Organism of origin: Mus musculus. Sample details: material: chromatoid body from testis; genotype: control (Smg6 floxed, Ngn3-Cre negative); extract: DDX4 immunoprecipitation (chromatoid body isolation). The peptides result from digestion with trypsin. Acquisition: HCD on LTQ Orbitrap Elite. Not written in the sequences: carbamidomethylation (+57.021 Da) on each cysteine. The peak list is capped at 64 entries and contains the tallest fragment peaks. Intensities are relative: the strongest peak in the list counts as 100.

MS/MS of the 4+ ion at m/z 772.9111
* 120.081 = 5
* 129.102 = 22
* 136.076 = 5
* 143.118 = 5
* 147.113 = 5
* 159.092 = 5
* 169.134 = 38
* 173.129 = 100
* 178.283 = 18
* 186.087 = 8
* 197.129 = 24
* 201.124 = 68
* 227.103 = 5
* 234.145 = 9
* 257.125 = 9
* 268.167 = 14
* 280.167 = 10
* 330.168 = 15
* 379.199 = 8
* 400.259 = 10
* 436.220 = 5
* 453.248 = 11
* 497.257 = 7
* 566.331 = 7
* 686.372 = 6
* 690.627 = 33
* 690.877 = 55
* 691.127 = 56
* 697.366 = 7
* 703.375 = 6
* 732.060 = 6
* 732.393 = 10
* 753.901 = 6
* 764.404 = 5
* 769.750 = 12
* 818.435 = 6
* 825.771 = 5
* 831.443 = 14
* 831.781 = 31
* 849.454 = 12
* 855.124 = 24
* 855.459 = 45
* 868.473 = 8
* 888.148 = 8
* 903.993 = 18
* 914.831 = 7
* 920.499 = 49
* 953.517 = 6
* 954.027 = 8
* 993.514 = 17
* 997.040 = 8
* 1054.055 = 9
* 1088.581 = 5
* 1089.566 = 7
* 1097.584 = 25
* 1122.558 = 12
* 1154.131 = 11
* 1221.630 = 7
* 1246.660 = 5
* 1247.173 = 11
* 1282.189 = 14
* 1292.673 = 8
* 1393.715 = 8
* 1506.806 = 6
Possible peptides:
1) SLEPVAGQLSNSVATKLTAVEGSMKENISK: very high, 99%
Formula: C131H226N36O47S | Monoisotopic mass: 3087.6122 Da | Matched intensity: 89% | Backbone bonds with an ion: 21 of 29 | Species: Mus musculus | Neutral mass: 3087.615 Da
Peak assignments:
m/z 129.10: y1-H2O+
m/z 147.11: y1+
m/z 169.13: internal-PV-CO
m/z 173.13: a2+
m/z 186.09: internal-GQ
m/z 197.13: internal-PV
m/z 201.12: b2+
m/z 227.10: internal-EP
m/z 234.15: y2+
m/z 257.13: internal-AGQ
m/z 268.17: internal-PVA
m/z 330.17: b3+
m/z 400.26: internal-VATK
m/z 453.25: internal-PVAGQ
m/z 497.26: y9++
m/z 566.33: internal-PVAGQL
m/z 690.63: y27++++
m/z 690.88: y27++++ iso1
m/z 691.13: y27++++ iso2
m/z 697.37: y13++
m/z 732.06: y21+++
m/z 732.39: y21+++ iso1
m/z 753.90: y14++
m/z 764.40: b8-H2O+
m/z 769.75: y22+++
m/z 831.44: y24+++
m/z 831.78: y24+++ iso1
m/z 849.45: y7+
m/z 855.12: y25+++
m/z 855.46: y25+++ iso1
m/z 868.47: y16++
m/z 888.15: y26+++
m/z 903.99: y17++
m/z 920.50: y27+++
m/z 953.52: y18++
m/z 954.03: y18++ iso1
m/z 993.51: y9+
m/z 997.04: y19++
m/z 1054.06: y20++
m/z 1088.58: y21-H2O++
m/z 1097.58: y21++
m/z 1122.56: y10+
m/z 1154.13: y22++
m/z 1221.63: y11+
m/z 1246.66: y24++
m/z 1282.19: y25++
m/z 1292.67: y12+
m/z 1393.72: y13+
m/z 1506.81: y14+